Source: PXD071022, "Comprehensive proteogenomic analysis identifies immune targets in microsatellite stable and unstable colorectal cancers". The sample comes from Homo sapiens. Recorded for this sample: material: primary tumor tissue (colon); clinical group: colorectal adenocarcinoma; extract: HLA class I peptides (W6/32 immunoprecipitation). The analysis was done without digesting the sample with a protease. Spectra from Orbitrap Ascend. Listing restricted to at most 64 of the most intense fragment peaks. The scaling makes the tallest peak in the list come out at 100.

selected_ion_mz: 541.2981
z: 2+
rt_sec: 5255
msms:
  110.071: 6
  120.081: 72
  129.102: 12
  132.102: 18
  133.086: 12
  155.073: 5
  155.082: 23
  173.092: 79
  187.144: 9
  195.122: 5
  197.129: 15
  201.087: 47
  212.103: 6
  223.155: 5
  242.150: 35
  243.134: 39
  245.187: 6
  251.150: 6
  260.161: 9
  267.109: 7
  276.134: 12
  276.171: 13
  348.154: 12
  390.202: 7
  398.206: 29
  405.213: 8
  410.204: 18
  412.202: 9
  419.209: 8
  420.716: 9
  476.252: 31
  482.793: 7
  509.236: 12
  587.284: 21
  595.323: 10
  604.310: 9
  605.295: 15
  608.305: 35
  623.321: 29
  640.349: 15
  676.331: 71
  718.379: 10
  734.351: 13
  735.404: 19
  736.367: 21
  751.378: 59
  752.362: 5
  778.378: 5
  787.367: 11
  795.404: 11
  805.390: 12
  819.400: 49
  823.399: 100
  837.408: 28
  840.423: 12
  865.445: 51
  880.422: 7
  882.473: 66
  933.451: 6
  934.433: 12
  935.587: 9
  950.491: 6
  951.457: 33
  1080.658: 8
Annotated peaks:
y1+	132.102
y2+	245.187
b2+	267.109
b4+	509.236
b5+	608.305
b6+	736.367
b7+	837.408
b7++	419.209
b8+	950.491
b7-H2O+	819.400
b7-H2O++	410.204
H immonium	110.071
Best match: HEELVQTLL [80%] or LEEHVTQIL [15%]
Another sequence also explains some of the peaks.
Further peaks fit a co-eluting peptide: AEFKEAFQL (2+), giving b2+ 201.087, y2+ 260.161, b3+ 348.154, b4+ 476.252, b5+ 605.295, b6+ 676.331, y6+ 735.404, b7+ 823.399, y7+ 882.473, b8+ 951.457